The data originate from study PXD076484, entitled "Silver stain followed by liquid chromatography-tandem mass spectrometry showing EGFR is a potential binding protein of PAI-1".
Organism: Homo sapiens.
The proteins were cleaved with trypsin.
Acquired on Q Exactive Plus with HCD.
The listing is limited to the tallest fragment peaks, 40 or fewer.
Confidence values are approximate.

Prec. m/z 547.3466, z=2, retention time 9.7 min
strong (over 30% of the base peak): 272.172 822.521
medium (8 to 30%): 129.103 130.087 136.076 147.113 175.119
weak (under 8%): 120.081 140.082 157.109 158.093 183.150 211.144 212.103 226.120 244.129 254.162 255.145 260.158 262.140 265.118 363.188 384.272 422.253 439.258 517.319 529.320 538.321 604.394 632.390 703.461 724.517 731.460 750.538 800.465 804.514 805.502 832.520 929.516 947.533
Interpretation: VKRPLLDPR 0.90
Mods: none | Elemental formula: C49H88N16O12 | Precursor error: +1.7 ppm | Share of listed intensity explained: 58% | From protein: NudC domain-containing protein 1 (NUDCD1, Q96RS6) | Precursor neutral mass: 1092.679 Da
Ions assigned: 157.109 is y1-H2O; 158.093 is y1-NH3; 175.119 is y1; 211.144 is b2-NH3; 255.145 is y2-NH3; 272.172 is y2; 384.272 is b3; 439.258 is int PLLD; 804.514 is b7-H2O; 805.502 is b7-NH3; 822.521 is b7
Probably co-isolated: RPPAPLVTDK (2+, m/z 547.32): 147.113 is y1; 254.162 is b2; 262.140 is y2; 363.188 is y3; 422.253 is b4; 632.390 is b6; 731.460 is b7; 947.533 is b9